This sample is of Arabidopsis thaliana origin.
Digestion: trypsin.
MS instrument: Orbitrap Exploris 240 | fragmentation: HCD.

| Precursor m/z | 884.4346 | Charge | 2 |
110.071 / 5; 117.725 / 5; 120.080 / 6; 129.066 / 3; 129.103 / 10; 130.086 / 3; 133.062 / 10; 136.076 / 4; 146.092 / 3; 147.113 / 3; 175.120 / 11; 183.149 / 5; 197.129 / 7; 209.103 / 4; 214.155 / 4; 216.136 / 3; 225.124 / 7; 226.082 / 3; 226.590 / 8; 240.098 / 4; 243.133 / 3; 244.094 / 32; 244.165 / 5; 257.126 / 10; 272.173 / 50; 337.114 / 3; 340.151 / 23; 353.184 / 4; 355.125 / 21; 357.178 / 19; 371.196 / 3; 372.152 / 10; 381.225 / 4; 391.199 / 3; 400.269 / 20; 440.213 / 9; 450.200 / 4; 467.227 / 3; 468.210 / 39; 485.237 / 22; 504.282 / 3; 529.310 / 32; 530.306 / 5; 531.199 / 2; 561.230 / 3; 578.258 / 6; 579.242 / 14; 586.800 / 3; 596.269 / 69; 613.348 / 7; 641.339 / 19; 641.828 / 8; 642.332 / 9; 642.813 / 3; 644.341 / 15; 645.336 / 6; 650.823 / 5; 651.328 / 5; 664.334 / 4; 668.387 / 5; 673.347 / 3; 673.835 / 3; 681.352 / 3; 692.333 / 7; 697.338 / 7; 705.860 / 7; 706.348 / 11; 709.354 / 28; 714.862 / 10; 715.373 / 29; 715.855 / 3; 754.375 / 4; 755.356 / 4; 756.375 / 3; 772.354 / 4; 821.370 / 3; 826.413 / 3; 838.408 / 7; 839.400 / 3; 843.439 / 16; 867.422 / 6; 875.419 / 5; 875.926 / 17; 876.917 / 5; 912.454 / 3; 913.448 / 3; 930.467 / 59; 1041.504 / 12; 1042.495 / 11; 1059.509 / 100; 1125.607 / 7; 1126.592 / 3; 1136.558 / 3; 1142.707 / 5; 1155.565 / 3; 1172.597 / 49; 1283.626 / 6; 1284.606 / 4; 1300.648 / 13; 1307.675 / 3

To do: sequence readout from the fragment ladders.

Neutral mass 1766.855 Da (precursor m/z 884.4346, 2+).

Stepping through the y ions from the C-terminus, beginning from water plus a proton (19.018):
y1 175.120: +156.102 = R
y2 272.173: +97.053 = P
y3 400.269: +128.096 = K
y4 529.310: +129.041 = E
y5 644.341: +115.031 = D
y6 715.373: +71.032 = A
y7 843.439: +128.066 = Q
y8 930.467: +87.028 = S
y9 1059.509: +129.042 = E
y10 1172.597: +113.088 = L/I
y11 1300.648: +128.051 = Q
Mass difference, last y ion to MH+: 467.21 = an unresolved gap

b series from the N-terminal end, starting value H+ (1.007):
b 225.124: +224.117 = an unresolved gap
b 340.151: +115.027 = D
b 468.210: +128.059 = Q
b 596.269: +128.059 = Q
b 709.354: +113.085 = L/I

From these steps alone: <224.117>DQQLESQADEKPR. I and L are not distinguished.

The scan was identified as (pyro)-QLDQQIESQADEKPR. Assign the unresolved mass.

224.117 = (pyro)-QL (calculated 224.116)
Total: 1766.844 Da calculated, 1766.855 Da from the precursor.

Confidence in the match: confident, 99%
Marked peaks: 175.120 [y1]; 272.173 [y2]; 400.269 [y3]; 529.310 [y4]; 644.341 [y5]; 715.373 [y6]; 843.439 [y7]; 930.467 [y8]; 1059.509 [y9]; 1172.597 [y10]; 586.800 [y10++]; 1300.648 [y11]; 650.823 [y11++]; 714.862 [y12++]; 225.124 [b2]; 340.151 [b3]; 468.210 [b4]; 596.269 [b5]; 709.354 [b6]; 826.413 [y7-NH3]; 912.454 [y8-H2O]; 913.448 [y8-NH3]; 1041.504 [y9-H2O]; 1042.495 [y9-NH3]; 1155.565 [y10-NH3]; 1283.626 [y11-NH3]; 641.828 [y11-H2O++]; 705.860 [y12-H2O++]; 706.348 [y12-NH3++]; 450.200 [b4-H2O]; 578.258 [b5-H2O]; 579.242 [b5-NH3]; 692.333 [b6-NH3]; 821.370 [b7-NH3]; 197.129 [a2]; 440.213 [a4]; 875.419 [p-H2O++]; 875.926 [p-NH3++]; 243.133 [int(IE)]; 244.094 [int(DQ)]; 257.126 [int(QQ)]; 353.184 [int(QIE-H2O)]; 357.178 [int(LDQ)]; 371.196 [int(QIE)]; 372.152 [int(DQQ)]; 485.237 [int(LDQQ)]; 642.332 [y11-H2O++ iso1]; 651.328 [y11++ iso1]